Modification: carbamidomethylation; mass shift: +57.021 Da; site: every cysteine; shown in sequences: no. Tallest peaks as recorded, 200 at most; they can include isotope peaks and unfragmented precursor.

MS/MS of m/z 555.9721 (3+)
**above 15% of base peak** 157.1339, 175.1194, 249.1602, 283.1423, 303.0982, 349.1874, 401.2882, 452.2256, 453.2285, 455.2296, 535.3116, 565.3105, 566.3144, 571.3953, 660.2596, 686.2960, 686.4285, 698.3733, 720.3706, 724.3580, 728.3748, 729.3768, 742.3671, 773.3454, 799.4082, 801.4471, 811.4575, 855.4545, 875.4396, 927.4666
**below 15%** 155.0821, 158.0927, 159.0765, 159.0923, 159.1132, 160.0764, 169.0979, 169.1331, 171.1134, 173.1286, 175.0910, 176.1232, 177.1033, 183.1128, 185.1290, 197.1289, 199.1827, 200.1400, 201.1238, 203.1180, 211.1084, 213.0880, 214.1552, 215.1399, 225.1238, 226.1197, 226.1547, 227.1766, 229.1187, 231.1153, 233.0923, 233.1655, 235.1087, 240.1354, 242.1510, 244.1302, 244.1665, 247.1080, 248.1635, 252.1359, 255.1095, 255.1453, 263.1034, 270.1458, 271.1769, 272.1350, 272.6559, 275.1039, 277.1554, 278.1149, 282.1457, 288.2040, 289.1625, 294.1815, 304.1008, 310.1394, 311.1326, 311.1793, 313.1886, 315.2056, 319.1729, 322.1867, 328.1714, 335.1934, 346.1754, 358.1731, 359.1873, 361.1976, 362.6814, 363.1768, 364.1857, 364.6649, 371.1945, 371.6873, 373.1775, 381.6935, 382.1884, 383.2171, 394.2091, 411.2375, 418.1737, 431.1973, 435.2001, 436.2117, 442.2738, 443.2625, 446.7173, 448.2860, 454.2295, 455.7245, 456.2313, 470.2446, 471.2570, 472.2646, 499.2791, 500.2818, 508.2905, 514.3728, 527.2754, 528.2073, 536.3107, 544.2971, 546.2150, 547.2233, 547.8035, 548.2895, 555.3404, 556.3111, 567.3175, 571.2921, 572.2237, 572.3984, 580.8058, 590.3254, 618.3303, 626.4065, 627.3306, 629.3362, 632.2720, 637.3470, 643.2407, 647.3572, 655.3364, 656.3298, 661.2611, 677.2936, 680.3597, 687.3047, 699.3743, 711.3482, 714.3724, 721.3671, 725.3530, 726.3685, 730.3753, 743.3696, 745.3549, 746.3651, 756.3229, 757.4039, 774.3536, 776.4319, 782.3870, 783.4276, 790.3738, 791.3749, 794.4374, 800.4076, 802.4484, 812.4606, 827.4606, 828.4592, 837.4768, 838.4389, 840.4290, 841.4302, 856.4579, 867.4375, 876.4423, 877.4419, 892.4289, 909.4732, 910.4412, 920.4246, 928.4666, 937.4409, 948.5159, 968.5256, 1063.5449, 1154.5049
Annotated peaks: 159.0923 -> y3-18^2, 175.0910 -> a2, 248.1635 -> y2, 328.1714 -> b6^2, 335.1934 -> y3, 359.1873 -> b3, 362.6814 -> b7-18^2, 363.1768 -> b7-17^2, 371.6873 -> b7^2, 499.2791 -> a5, 527.2754 -> b5, 535.3116 -> y5, 536.3107 -> y5+i, 655.3364 -> b6, 680.3597 -> y6-18, 698.3733 -> y6, 699.3743 -> y6+i, 714.3724 -> a7, 724.3580 -> b7-18, 742.3671 -> b7, 743.3696 -> b7+i, 794.4374 -> y7-17, 811.4575 -> y7, 812.4606 -> y7+i, 827.4606 -> a8, 828.4592 -> a8+i, 855.4545 -> b8, 856.4579 -> b8+i
Ranking:
  AMRPAQSILYSLSTK (99%)
PTMs: none
Precursor error: +1.5 ppm
Bond coverage: 9 of 14
Cleavage: one end was not made by the enzyme

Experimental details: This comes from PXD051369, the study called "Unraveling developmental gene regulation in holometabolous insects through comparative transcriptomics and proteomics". organism=Bombyx mori. Sample conditions: material: whole animal; time: egg, freshly laid (white); stage: egg. The digesting enzyme was trypsin. The spectra come from Orbitrap Exploris 480, and fragmentation was by HCD.